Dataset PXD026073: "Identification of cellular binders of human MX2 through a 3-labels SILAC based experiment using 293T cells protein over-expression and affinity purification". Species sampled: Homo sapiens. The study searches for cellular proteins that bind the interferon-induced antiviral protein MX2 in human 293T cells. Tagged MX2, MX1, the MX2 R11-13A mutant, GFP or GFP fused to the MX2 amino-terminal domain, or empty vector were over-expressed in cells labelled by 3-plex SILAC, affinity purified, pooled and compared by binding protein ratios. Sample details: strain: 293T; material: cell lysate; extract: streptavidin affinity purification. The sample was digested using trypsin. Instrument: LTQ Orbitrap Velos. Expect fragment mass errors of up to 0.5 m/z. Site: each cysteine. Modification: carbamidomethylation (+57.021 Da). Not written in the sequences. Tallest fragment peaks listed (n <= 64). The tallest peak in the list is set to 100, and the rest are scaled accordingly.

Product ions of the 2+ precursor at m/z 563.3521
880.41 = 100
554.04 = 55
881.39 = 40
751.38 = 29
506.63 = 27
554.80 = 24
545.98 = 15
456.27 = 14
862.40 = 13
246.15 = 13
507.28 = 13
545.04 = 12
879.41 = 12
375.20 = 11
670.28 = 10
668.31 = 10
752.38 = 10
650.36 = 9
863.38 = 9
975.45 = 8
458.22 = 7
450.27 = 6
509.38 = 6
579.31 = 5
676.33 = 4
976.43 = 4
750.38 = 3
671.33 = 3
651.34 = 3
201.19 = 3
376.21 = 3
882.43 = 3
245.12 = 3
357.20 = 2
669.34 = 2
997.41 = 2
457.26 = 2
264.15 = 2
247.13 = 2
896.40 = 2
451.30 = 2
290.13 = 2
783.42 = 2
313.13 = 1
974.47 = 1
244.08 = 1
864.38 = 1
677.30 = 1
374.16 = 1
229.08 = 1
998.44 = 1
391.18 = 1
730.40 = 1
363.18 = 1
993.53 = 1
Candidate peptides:
1. LK[+4.0251]ETAESVLK[+4.0251], probability 0.99
Precursor error: +0.3 ppm; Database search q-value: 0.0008; Source protein: Heat shock 70 kDa protein 4 (HSPA4, P34932)
Fragment matches: 246.15 -> b2, 264.15 -> y2, 357.20 -> b3-H2O, 375.20 -> b3, 450.27 -> y4, 451.30 -> y4 isotope, 458.22 -> b4-H2O, 506.63 -> y9++, 554.04 -> precursor-H2O++, 579.31 -> y5, 650.36 -> y6, 651.34 -> y6 isotope, 676.33 -> b6, 677.30 -> b6 isotope, 751.38 -> y7, 752.38 -> y7 isotope, 862.40 -> b8, 880.41 -> y8, 881.39 -> y8 isotope, 975.45 -> b9, 976.43 -> b9 isotope